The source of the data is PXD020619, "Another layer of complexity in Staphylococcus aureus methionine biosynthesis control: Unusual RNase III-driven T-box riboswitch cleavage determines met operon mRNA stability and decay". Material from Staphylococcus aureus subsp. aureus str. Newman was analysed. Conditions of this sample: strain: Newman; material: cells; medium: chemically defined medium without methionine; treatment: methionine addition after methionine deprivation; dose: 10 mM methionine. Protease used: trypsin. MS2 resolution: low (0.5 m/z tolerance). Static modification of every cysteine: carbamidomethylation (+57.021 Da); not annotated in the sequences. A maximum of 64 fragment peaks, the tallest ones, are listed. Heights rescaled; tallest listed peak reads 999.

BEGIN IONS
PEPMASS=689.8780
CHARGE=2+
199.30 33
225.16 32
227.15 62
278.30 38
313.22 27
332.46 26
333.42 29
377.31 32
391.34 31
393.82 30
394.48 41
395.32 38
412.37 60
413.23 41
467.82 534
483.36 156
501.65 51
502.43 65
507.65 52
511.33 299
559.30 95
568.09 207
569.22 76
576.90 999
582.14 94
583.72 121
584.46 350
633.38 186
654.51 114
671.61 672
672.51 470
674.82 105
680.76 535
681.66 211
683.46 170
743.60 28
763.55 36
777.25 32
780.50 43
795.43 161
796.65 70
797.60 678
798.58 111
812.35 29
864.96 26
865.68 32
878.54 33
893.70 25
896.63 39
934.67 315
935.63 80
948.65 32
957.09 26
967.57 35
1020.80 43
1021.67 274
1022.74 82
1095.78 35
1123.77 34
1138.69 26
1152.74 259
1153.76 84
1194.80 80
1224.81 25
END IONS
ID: IIMSHNVTAQVR(+10.01) (99%)
Chemical formula: C52[13C]6H101N15[15N]4O17S
Calculated mass: 1377.7426 Da
Precursor error: -0.9 ppm
Cleavages seen: 11 of 11
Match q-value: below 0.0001
Residues the ladder does not order: none
Matched peaks:
a2: 199.30
b2: 227.15
y3: 412.37
y8++: 467.82
y4: 483.36
y9++: 511.33
y10-H2O++: 568.09
y10++: 576.90
y5: 584.46
y11++: 633.38
prec-H2O++: 680.76
y6: 683.46
y7-NH3: 780.50
b7: 795.43
y7: 797.60
y7 isotope: 798.58
b8-H2O: 878.54
b8: 896.63
y8: 934.67
y8 isotope: 935.63
b9: 967.57
y9: 1021.67
y9 isotope: 1022.74
b10: 1095.78
y10: 1152.74
y10 isotope: 1153.76
b11: 1194.80